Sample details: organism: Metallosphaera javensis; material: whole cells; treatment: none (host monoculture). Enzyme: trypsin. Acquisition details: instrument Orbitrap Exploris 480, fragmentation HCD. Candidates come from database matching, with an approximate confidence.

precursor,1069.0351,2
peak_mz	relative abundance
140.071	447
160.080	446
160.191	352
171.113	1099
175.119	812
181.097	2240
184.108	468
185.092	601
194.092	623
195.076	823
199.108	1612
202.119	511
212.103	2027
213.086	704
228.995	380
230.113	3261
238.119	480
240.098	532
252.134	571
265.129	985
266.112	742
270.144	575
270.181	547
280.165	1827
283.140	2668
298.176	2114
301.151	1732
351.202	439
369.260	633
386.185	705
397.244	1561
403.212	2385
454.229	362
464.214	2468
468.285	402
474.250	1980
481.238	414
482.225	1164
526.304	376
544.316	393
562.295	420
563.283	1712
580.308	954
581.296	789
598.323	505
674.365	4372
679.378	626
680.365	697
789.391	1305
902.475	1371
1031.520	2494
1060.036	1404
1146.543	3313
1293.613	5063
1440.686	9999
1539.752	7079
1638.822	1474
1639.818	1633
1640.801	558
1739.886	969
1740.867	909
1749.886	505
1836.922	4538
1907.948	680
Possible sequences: {"QTAPTVVFFDEIDSIAPMR": 0.99}
Formula: C96H149N23O30S; Matched intensity: 82%; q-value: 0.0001; Order taken from the database: Q1-T2, P4-T5, S14-I15, P17-M18
Annotated peaks:
  1440.69 y12
  1539.75 y13
  1293.61 y11
  1836.92 y16
  674.37 y6
  1146.54 y10
  230.11 b2
  283.14 b3-H2O
  1031.52 y9
  403.21 y3
  181.10 int(PT-H2O)
  298.18 int(PTV)
  212.10 b2-H2O
  474.25 y4
  280.17 int(PTV-H2O)
  301.15 b3
  1639.82 y14 M+1
  199.11 int(PT)
  397.24 int(PTVV)
  1638.82 y14
  1060.04 p-H2O++
  902.48 y8
  789.39 y7
  482.23 b5-NH3
  171.11 int(PT-CO)
  580.31 b6-H2O
  175.12 y1
  581.30 b6-NH3
  386.19 y3-NH3
  213.09 b2-NH3
  680.37 b7-NH3
  1907.95 y17
  679.38 b7-H2O
  270.14 int(TAP)
  252.13 int(TAP-H2O)
  202.12 a2
  598.32 b6
  481.24 b5-H2O
  544.32 int(PTVVF)